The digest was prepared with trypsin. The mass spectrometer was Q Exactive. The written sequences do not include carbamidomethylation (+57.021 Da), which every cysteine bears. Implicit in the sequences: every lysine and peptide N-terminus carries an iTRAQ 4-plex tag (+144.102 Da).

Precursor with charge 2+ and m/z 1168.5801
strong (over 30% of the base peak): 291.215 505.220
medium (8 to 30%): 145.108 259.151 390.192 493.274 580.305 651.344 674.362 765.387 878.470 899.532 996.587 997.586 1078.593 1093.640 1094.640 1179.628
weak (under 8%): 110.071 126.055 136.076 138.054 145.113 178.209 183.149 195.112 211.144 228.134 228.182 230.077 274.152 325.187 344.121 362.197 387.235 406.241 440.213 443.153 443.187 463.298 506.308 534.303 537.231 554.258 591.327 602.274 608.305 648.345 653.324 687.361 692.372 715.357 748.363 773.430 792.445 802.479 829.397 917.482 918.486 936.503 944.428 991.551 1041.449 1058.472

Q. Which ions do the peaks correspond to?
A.
505.220 b3
291.215 y1
259.151 b1
765.387 y6
580.305 y4
390.192 b2
145.108 tag ion
651.344 y5
493.274 y3
878.470 y7
1179.628 y10
1078.593 y9
406.241 y2
554.258 PLNDN internal
440.213 DPLN internal
991.551 y8
230.077 ND internal
602.274 b4
362.197 a2
715.357 b5
1058.472 b8
183.149 PL-CO internal
944.428 b7
443.187 NDNV internal
829.397 b6
325.187 PLN internal
748.363 y6-NH3
653.324 PLNDNV internal
211.144 PL internal
228.134 LN internal
1041.449 b8-NH3
344.121 NDN internal
687.361 a5

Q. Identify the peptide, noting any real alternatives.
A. NMDPLNDNVTSLLNASSDK
Assignment confidence: 0.99

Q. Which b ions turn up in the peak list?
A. b1, b2, b3, b4, b5, b6, b7 and b8.